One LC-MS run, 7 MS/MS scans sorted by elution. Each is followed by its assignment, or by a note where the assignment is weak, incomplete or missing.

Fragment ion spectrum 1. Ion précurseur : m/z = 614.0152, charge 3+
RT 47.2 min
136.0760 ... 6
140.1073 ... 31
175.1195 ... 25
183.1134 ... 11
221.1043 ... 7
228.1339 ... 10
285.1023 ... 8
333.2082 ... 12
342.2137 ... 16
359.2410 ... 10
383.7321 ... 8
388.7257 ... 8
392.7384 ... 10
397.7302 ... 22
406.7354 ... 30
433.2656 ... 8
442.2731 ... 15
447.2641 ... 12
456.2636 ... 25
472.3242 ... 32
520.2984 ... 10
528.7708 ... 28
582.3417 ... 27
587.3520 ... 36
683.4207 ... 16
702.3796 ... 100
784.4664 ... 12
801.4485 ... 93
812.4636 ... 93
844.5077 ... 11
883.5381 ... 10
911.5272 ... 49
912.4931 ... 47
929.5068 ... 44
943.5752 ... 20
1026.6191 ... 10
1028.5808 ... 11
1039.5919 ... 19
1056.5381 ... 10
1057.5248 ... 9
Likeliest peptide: IPYITNVLQNPDLALR
Match probability: 0.75
Could also be: IPYITNVLNQPDLALR - 0.10
Fragment assignments for the first candidate:
136.0760 ... 6 [Imm-Y]
140.1073 ... 31 [none]
175.1195 ... 25 [y1]
183.1134 ... 11 [none]
221.1043 ... 7 [none]
228.1339 ... 10 [none]
285.1023 ... 8 [none]
333.2082 ... 12 [none]
342.2137 ... 16 [y3-NH3]
359.2410 ... 10 [y3]
383.7321 ... 8 [none]
388.7257 ... 8 [none]
392.7384 ... 10 [none]
397.7302 ... 22 [none]
406.7354 ... 30 [none]
433.2656 ... 8 [none]
442.2731 ... 15 [none]
447.2641 ... 12 [none]
456.2636 ... 25 [none]
472.3242 ... 32 [y4]
520.2984 ... 10 [y9(2+)]
528.7708 ... 28 [none]
582.3417 ... 27 [none]
587.3520 ... 36 [y5]
683.4207 ... 16 [none]
702.3796 ... 100 [b6]
784.4664 ... 12 [none]
801.4485 ... 93 [b7]
812.4636 ... 93 [none]
844.5077 ... 11 [none]
883.5381 ... 10 [none]
911.5272 ... 49 [none]
912.4931 ... 47 [none]
929.5068 ... 44 [none]
943.5752 ... 20 [none]
1026.6191 ... 10 [none]
1028.5808 ... 11 [none]
1039.5919 ... 19 [y9]
1056.5381 ... 10 [none]
1057.5248 ... 9 [none]

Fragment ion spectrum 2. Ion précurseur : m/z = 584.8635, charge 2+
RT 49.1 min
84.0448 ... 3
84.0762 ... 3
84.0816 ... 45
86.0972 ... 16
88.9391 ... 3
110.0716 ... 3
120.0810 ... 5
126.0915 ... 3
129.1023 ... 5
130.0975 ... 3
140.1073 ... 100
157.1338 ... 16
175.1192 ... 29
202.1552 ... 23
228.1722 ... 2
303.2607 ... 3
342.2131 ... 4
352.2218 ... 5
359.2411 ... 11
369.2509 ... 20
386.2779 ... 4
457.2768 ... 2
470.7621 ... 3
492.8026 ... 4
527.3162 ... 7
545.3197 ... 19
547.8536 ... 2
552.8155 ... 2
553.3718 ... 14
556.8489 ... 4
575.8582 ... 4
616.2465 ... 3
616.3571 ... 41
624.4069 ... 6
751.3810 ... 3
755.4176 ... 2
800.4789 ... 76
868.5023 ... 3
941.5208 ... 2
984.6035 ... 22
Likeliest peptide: no peptide assigned

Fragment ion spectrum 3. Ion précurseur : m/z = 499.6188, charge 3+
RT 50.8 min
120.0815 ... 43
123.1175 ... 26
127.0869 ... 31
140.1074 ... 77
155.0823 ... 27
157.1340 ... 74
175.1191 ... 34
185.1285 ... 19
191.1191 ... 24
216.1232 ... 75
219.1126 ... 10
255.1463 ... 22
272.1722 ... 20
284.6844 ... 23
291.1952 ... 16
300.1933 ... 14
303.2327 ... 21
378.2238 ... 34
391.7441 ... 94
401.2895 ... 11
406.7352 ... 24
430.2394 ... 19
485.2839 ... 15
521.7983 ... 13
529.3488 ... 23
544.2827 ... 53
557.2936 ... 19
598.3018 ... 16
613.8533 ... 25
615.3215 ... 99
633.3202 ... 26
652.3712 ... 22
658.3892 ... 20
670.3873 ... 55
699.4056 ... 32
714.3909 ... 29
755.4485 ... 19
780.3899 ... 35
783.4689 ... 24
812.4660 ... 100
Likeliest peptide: TAK[+56.0262]EALLVANGTPR
Match probability: 0.75
Could also be: nothing close
Fragment assignments:
120.0815 ... 43 [none]
123.1175 ... 26 [none]
127.0869 ... 31 [none]
140.1074 ... 77 [none]
155.0823 ... 27 [b2-H2O]
157.1340 ... 74 [none]
175.1191 ... 34 [y1]
185.1285 ... 19 [none]
191.1191 ... 24 [none]
216.1232 ... 75 [none]
219.1126 ... 10 [none]
255.1463 ... 22 [y2-NH3]
272.1722 ... 20 [y2]
284.6844 ... 23 [none]
291.1952 ... 16 [none]
300.1933 ... 14 [none]
303.2327 ... 21 [none]
378.2238 ... 34 [none]
391.7441 ... 94 [none]
401.2895 ... 11 [none]
406.7352 ... 24 [none]
430.2394 ... 19 [y4]
485.2839 ... 15 [none]
521.7983 ... 13 [none]
529.3488 ... 23 [none]
544.2827 ... 53 [y5]
557.2936 ... 19 [b5]
598.3018 ... 16 [none]
613.8533 ... 25 [none]
615.3215 ... 99 [y6]
633.3202 ... 26 [none]
652.3712 ... 22 [b6-H2O]
658.3892 ... 20 [none]
670.3873 ... 55 [none]
699.4056 ... 32 [none]
714.3909 ... 29 [y7]
755.4485 ... 19 [none]
780.3899 ... 35 [none]
783.4689 ... 24 [b7]
812.4660 ... 100 [none]

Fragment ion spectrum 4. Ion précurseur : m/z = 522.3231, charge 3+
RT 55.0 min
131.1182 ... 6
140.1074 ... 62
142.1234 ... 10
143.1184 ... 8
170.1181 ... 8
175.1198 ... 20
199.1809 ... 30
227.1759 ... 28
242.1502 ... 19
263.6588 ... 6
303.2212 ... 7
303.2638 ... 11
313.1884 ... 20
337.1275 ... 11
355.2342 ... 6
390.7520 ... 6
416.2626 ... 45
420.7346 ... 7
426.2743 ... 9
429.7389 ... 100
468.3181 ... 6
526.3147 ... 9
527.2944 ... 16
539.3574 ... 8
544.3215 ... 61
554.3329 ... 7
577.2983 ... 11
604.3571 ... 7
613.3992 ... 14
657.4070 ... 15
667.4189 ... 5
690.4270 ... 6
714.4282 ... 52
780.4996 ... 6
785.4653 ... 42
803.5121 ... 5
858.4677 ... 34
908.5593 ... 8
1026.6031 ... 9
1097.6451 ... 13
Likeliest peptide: LLLQAGK[+56.0262]AGLQGK[+56.0262]R
Match probability: 0.90
Could also be: nothing close
Theoretical neutral mass: 1563.9461 Da
Protein's organism: Homo sapiens
Fragment assignments:
131.1182 ... 6 [none]
140.1074 ... 62 [none]
142.1234 ... 10 [none]
143.1184 ... 8 [none]
170.1181 ... 8 [none]
175.1198 ... 20 [y1]
199.1809 ... 30 [a2]
227.1759 ... 28 [b2]
242.1502 ... 19 [int LQ]
263.6588 ... 6 [none]
303.2212 ... 7 [none]
303.2638 ... 11 [none]
313.1884 ... 20 [int LQA]
337.1275 ... 11 [none]
355.2342 ... 6 [int LLQ]
390.7520 ... 6 [b7(2+)]
416.2626 ... 45 [y3]
420.7346 ... 7 [none]
426.2743 ... 9 [b8(2+)]
429.7389 ... 100 [none]
468.3181 ... 6 [b4]
526.3147 ... 9 [y4-H2O]
527.2944 ... 16 [y4-NH3]
539.3574 ... 8 [b5]
544.3215 ... 61 [y4]
554.3329 ... 7 [none]
577.2983 ... 11 [none]
604.3571 ... 7 [none]
613.3992 ... 14 [none]
657.4070 ... 15 [y5]
667.4189 ... 5 [none]
690.4270 ... 6 [none]
714.4282 ... 52 [y6]
780.4996 ... 6 [b7]
785.4653 ... 42 [y7]
803.5121 ... 5 [none]
858.4677 ... 34 [none]
908.5593 ... 8 [b9]
1026.6031 ... 9 [y9]
1097.6451 ... 13 [y10]

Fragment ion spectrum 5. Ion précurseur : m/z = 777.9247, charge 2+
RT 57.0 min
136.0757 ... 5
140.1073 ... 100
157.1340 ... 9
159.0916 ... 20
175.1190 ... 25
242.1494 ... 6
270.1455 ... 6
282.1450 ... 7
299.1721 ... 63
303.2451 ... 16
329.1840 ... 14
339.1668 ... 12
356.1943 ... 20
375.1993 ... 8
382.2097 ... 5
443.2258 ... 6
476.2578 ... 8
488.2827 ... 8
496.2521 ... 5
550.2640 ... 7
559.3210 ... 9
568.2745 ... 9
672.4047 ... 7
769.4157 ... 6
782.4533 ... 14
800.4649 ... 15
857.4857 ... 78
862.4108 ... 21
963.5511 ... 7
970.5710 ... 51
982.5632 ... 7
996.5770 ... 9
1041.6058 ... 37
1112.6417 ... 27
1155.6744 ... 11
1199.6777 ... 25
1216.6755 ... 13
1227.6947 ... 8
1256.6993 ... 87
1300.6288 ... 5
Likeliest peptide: NK[+56.0262]GSAALGGALALAER
Match probability: 0.90
Could also be: nothing close
Theoretical neutral mass: 1553.8526 Da
Protein's organism: Homo sapiens
Fragment assignments:
136.0757 ... 5 [none]
140.1073 ... 100 [none]
157.1340 ... 9 [none]
159.0916 ... 20 [none]
175.1190 ... 25 [y1]
242.1494 ... 6 [int K[+56.0262]G]
270.1455 ... 6 [none]
282.1450 ... 7 [b2-NH3]
299.1721 ... 63 [b2]
303.2451 ... 16 [none]
329.1840 ... 14 [int K[+56.0262]GS]
339.1668 ... 12 [b3-NH3]
356.1943 ... 20 [b3]
375.1993 ... 8 [y3]
382.2097 ... 5 [none]
443.2258 ... 6 [b4]
476.2578 ... 8 [none]
488.2827 ... 8 [y4]
496.2521 ... 5 [b5-H2O]
550.2640 ... 7 [none]
559.3210 ... 9 [y5]
568.2745 ... 9 [b6-NH3]
672.4047 ... 7 [y6]
769.4157 ... 6 [p-NH3(2+)]
782.4533 ... 14 [y8-H2O]
800.4649 ... 15 [y8]
857.4857 ... 78 [y9]
862.4108 ... 21 [none]
963.5511 ... 7 [none]
970.5710 ... 51 [y10]
982.5632 ... 7 [none]
996.5770 ... 9 [none]
1041.6058 ... 37 [y11]
1112.6417 ... 27 [y12]
1155.6744 ... 11 [none]
1199.6777 ... 25 [y13]
1216.6755 ... 13 [none]
1227.6947 ... 8 [none]
1256.6993 ... 87 [y14]
1300.6288 ... 5 [none]

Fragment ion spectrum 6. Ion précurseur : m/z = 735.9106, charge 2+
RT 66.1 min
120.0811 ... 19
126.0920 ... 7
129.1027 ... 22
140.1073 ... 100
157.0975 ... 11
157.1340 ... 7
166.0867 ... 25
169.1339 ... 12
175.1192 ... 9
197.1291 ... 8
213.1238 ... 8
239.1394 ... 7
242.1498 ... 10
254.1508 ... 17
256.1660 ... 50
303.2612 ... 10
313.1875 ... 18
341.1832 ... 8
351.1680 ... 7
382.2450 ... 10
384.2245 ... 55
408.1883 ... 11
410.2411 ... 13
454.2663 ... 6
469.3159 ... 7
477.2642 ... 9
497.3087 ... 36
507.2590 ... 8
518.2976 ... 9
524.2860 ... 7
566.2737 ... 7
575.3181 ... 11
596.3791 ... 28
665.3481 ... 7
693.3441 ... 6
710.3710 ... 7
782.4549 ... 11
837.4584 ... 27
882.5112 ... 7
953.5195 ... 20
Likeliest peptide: AK[+56.0262]QIVWNGPVGVF
Match probability: 0.90
Could also be: nothing close
Theoretical neutral mass: 1469.8031 Da
Protein's organism: Homo sapiens
Fragment assignments:
120.0811 ... 19 [Imm-F]
126.0920 ... 7 [none]
129.1027 ... 22 [int VG-CO]
140.1073 ... 100 [none]
157.0975 ... 11 [int VG]
157.1340 ... 7 [none]
166.0867 ... 25 [y1]
169.1339 ... 12 [int PV-CO]
175.1192 ... 9 [none]
197.1291 ... 8 [int PV]
213.1238 ... 8 [none]
239.1394 ... 7 [b2-NH3]
242.1498 ... 10 [int QI]
254.1508 ... 17 [int GPV]
256.1660 ... 50 [b2]
303.2612 ... 10 [none]
313.1875 ... 18 [int K[+56.0262]Q]
341.1832 ... 8 [none]
351.1680 ... 7 [none]
382.2450 ... 10 [none]
384.2245 ... 55 [b3]
408.1883 ... 11 [none]
410.2411 ... 13 [none]
454.2663 ... 6 [none]
469.3159 ... 7 [a4]
477.2642 ... 9 [b8(2+)]
497.3087 ... 36 [b4]
507.2590 ... 8 [none]
518.2976 ... 9 [y5]
524.2860 ... 7 [none]
566.2737 ... 7 [none]
575.3181 ... 11 [y6]
596.3791 ... 28 [b5]
665.3481 ... 7 [none]
693.3441 ... 6 [none]
710.3710 ... 7 [none]
782.4549 ... 11 [b6]
837.4584 ... 27 [none]
882.5112 ... 7 [none]
953.5195 ... 20 [b8]

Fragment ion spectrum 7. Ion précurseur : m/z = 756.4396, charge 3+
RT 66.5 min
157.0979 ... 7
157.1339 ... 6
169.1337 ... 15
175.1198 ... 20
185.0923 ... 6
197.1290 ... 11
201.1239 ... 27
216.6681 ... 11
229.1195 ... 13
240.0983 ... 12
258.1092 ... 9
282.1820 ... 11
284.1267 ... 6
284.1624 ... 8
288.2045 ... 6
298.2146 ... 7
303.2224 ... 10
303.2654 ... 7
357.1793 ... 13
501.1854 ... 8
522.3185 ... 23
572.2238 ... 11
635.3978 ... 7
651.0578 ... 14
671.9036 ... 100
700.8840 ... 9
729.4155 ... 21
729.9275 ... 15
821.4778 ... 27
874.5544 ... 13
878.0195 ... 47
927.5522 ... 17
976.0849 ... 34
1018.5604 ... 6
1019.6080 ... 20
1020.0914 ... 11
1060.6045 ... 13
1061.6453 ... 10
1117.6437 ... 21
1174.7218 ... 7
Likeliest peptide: DISPVLK[+56.0262]DPASFRAAIGLLAR with an M+1 precursor
Match probability: 0.40
Could also be: nothing close
Fragment assignments:
157.0979 ... 7 [int SP-CO]
157.1339 ... 6 [none]
169.1337 ... 15 [int PV-CO]
175.1198 ... 20 [y1]
185.0923 ... 6 [int SP]
197.1290 ... 11 [int PV]
201.1239 ... 27 [a2]
216.6681 ... 11 [none]
229.1195 ... 13 [b2]
240.0983 ... 12 [none]
258.1092 ... 9 [none]
282.1820 ... 11 [none]
284.1267 ... 6 [int DPA]
284.1624 ... 8 [int SPV]
288.2045 ... 6 [none]
298.2146 ... 7 [int LK[+56.0262]]
303.2224 ... 10 [none]
303.2654 ... 7 [none]
357.1793 ... 13 [none]
501.1854 ... 8 [none]
522.3185 ... 23 [none]
572.2238 ... 11 [none]
635.3978 ... 7 [none]
651.0578 ... 14 [y18(3+)]
671.9036 ... 100 [y13(2+)]
700.8840 ... 9 [none]
729.4155 ... 21 [y14(2+)]
729.9275 ... 15 [none]
821.4778 ... 27 [y15(2+)]
874.5544 ... 13 [none]
878.0195 ... 47 [y16(2+)]
927.5522 ... 17 [y17(2+)]
976.0849 ... 34 [y18(2+)]
1018.5604 ... 6 [none]
1019.6080 ... 20 [y19(2+)]
1020.0914 ... 11 [none]
1060.6045 ... 13 [none]
1061.6453 ... 10 [none]
1117.6437 ... 21 [none]
1174.7218 ... 7 [y11]

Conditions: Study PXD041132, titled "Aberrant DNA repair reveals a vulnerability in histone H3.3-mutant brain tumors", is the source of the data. Species sampled: Homo sapiens. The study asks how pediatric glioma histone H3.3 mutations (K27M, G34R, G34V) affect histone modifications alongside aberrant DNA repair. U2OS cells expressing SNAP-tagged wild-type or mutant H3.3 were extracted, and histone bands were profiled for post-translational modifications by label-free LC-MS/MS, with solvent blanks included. Recorded for this sample: strain: U2OS; material: cells (histone gel bands from total extract). Digestion enzyme: trypsin. Recorded with HCD fragmentation (instrument: Q Exactive HF).